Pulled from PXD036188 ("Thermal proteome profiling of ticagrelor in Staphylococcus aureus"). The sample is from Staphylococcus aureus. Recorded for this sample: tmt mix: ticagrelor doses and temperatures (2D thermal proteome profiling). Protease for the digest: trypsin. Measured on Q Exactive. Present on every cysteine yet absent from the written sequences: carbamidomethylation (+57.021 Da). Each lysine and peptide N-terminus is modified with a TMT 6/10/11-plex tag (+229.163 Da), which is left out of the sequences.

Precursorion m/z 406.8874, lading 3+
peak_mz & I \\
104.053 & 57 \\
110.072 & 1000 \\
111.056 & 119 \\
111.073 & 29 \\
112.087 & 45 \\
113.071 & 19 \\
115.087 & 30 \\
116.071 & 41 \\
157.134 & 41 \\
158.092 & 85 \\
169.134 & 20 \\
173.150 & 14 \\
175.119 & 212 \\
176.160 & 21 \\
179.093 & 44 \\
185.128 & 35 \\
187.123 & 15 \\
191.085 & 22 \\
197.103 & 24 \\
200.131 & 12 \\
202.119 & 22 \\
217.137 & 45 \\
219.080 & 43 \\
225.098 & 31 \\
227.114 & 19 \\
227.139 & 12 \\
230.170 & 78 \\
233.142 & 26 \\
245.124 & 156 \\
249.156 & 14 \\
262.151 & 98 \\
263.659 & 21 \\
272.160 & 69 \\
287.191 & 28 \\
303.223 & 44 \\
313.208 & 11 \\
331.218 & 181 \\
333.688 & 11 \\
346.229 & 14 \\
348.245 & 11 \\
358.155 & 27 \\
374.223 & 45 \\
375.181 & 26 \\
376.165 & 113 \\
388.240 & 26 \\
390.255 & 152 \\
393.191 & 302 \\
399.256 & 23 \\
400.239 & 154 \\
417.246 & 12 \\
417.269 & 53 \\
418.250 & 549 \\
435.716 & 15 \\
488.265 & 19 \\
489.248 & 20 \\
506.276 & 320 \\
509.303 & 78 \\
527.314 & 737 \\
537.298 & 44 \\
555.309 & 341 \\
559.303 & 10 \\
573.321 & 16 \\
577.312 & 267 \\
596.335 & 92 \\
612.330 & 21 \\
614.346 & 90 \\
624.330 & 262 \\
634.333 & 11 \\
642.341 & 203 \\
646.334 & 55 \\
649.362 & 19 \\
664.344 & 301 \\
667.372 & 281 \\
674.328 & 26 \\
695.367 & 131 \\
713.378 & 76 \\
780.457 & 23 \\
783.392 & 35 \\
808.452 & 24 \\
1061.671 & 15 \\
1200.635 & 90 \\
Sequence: TSHSAIMSR
Estimated probability: 0.99
Modifications: only the fixed ones; Formula: C47[13C]4H88N15[15N]O16S; Theoretical neutral mass: 1217.6389 Da; Share of listed intensity explained: 82%; Cleavages seen: 8 of 8; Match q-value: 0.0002; Order not fixed by the main ion series: none
What each peak is:
* 104.053 = imm(M)
* 110.072 = imm(H)
* 111.073 = imm(H) iso1
* 112.087 = imm(R-17)
* 157.134 = int(AI-28)
* 158.092 = y1-17
* 175.119 = y1
* 185.128 = int(AI)
* 191.085 = int(MS-28)
* 197.103 = int(SH-28)
* 219.080 = int(MS)
* 225.098 = int(SH)
* 230.170 = cleaved tag
* 245.124 = y2-17
* 262.151 = y2
* 272.160 = int(SAI)
* 303.223 = a1
* 331.218 = b1
* 375.181 = y3-18
* 376.165 = y3-17
* 390.255 = a2
* 393.191 = y3
* 400.239 = b2-18
* 418.250 = b2
* 435.716 = y8-18^2+
* 488.265 = y4-18
* 489.248 = y4-17
* 506.276 = y4
* 527.314 = a3
* 537.298 = b3-18
* 555.309 = b3
* 559.303 = y5-18
* 577.312 = y5
* 614.346 = a4
* 624.330 = b4-18
* 642.341 = b4
* 646.334 = y6-18
* 664.344 = y6
* 695.367 = b5-18
* 713.378 = b5
* 783.392 = y7-18
* 808.452 = b6-18